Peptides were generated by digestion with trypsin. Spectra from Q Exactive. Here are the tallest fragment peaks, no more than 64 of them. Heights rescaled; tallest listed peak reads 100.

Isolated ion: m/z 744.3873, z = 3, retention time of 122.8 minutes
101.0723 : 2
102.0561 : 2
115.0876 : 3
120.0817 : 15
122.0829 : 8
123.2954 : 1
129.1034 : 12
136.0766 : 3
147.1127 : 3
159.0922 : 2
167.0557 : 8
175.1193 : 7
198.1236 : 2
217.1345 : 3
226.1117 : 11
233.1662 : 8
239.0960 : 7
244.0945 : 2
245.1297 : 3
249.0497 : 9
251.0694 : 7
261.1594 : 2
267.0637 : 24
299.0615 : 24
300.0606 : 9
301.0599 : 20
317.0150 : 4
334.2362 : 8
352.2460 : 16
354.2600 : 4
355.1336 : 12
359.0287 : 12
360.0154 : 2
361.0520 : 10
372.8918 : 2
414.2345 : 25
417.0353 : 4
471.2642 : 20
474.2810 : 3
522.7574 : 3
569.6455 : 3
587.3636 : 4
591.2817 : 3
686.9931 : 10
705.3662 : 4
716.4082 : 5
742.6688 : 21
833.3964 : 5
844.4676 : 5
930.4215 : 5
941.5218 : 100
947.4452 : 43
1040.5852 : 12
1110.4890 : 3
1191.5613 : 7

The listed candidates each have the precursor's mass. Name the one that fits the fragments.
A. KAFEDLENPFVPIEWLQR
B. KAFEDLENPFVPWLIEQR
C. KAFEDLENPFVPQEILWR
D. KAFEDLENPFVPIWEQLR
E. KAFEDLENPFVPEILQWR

C = KAFEDLENPFVPQEILWR. For the b and y ions, the match counts are 10 for A, 10 for B, 13 for C, 10 for D and 11 for E.

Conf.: very strong
Peaks accounted for:
| m/z | ion |
|---|---|
| 101.0723 | Imm-Q |
| 102.0561 | Imm-E |
| 120.0817 | Imm-F |
| 159.0922 | Imm-W |
| 175.1193 | y1 |
| 217.1345 | PF-28 internal |
| 244.0945 | EN internal |
| 245.1297 | PF internal |
| 471.2642 | y7^2+ |
| 474.2810 | y3 |
| 522.7574 | b9^2+ |
| 587.3636 | y4 |
| 591.2817 | b5 |
| 716.4082 | y5 |
| 833.3964 | b7 |
| 844.4676 | y6 |
| 930.4215 | b8-17 |
| 941.5218 | y7 |
| 947.4452 | b8 |
| 1040.5852 | y8 |
| 1191.5613 | b10 |